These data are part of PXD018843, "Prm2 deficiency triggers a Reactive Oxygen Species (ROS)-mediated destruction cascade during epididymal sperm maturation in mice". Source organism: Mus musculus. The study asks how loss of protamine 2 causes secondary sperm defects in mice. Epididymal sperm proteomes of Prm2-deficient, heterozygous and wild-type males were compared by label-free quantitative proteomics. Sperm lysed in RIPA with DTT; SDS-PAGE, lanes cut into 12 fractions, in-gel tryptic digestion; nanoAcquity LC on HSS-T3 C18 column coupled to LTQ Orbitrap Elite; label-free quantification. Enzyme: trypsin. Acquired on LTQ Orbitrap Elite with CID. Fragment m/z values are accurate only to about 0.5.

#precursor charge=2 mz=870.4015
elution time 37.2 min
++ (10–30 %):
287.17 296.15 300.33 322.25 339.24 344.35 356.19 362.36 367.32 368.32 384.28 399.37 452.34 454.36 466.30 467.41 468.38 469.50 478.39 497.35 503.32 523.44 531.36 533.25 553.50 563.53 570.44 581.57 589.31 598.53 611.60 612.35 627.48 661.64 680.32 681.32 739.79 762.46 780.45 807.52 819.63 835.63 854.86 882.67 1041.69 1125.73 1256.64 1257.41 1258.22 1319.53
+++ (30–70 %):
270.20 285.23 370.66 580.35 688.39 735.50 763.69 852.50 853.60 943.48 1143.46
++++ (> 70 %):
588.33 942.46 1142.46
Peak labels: 1142.46 -> y9 | 588.33 -> y5 | 763.69 -> y13^2 | 735.50 -> y6 | 580.35 -> b6-18 | 1143.46 -> y9 iso1 | 1256.64 -> y10 | 598.53 -> b6 | 882.67 -> y7 | 466.30 -> b5-18 | 589.31 -> y5 iso1 | 570.44 -> a6 or y5-18 | 344.35 -> y3-18 | 523.44 -> y8^2 | 362.36 -> y3
ID: LTPGDNPYM[Oxidation]FPEQSK - confident, 99%
Monoisotopic mass: 1738.7872 Da | Precursor error: +0.7 ppm | Cleavages seen: 8 of 14 | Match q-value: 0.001 | Species: Mus musculus